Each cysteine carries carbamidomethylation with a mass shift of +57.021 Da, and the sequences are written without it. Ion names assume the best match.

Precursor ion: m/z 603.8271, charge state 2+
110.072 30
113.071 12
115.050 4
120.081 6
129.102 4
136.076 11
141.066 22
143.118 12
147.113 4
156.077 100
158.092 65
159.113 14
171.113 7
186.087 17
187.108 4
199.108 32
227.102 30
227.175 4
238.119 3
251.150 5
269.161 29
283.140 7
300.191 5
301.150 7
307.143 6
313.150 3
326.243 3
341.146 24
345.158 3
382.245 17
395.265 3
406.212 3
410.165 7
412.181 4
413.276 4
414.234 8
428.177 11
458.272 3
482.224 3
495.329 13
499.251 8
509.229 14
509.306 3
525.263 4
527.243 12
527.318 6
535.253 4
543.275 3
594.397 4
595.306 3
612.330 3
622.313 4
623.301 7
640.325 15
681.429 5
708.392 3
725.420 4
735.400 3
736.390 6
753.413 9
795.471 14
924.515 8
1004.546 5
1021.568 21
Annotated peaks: 110.07: immonium H | 156.08: y1 | 158.09: a2 | 159.11: SV-CO internal | 186.09: b2 | 187.11: SV internal | 199.11: PE-CO internal | 227.10: PE internal | 227.18: IL internal | 251.15: y2-H2O | 269.16: y2 | 283.14: b3 | 300.19: SVI internal | 301.15: NSV internal | 326.24: VIL internal | 341.15: PEN internal | 382.25: y3 | 412.18: b4 | 413.28: SVIL internal | 414.23: NSVI internal | 428.18: PENS internal | 495.33: y4 | 527.24: PENSV internal | 594.40: y5 | 640.33: PENSVI internal | 681.43: y6 | 795.47: y7 | 924.52: y8 | 1004.55: y9-NH3 | 1021.57: y9
Plausible peptides:
  NAPENSVILLH, 0.99
Modifications: none
Error: -0.7 ppm
Intensity explained: 72%
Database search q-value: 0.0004
Measured neutral mass: 1205.640 Da
Peptide ends: one end was not made by the enzyme
Residues whose order the peaks leave open: N1-A2

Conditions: Organisms in this study: Spodoptera frugiperda and Trichoplusia ni. The sample: strain: Sf21; material: cells; extract: tryptic peptides, high pH reversed-phase prefractionated; method: MaxQuant Andromeda peak list, HCD FTMS. Protease used: trypsin. Multiply charged fragments may be listed at their singly charged m/z, since the data were charge-deconvoluted.